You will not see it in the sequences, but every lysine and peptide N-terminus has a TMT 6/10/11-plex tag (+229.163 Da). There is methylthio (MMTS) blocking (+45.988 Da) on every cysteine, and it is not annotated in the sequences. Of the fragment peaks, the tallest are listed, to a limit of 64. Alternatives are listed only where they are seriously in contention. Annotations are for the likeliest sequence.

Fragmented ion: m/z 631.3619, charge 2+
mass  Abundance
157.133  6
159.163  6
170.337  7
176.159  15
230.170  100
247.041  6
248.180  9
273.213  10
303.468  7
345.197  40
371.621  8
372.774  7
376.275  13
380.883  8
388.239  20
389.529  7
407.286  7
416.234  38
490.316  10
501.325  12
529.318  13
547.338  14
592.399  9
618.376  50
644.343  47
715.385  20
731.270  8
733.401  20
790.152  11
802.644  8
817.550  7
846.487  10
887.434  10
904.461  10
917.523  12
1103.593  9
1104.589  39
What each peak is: y1 = 376.275, y2 = 490.316, y3 = 547.338, y4 = 618.376, y5 = 733.401, y6 = 846.487, y7 = 917.523, b1 = 345.197, b2 = 416.234, b3 = 529.318, b4 = 644.343, b5 = 715.385, a2 = 388.239, a3 = 501.325, cleaved tag = 230.170
Best match: DAIDAGNK
P(correct): 99%
Molecular formula: C48[13C]8H94N12[15N]2O18
Matched intensity: 66%
Bond coverage: 7 of 7
Neutral mass: 1260.709 Da
Order not fixed by the main ion series: none

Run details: The biological source of the sample is Oryctolagus cuniculus. The sample: strain: New Zealand White; material: left ventricular myocardium; tmt channels: daunorubicin-treated and saline control, 3 animals each. Digest: trypsin. MS instrument: Q Exactive | fragmentation: HCD.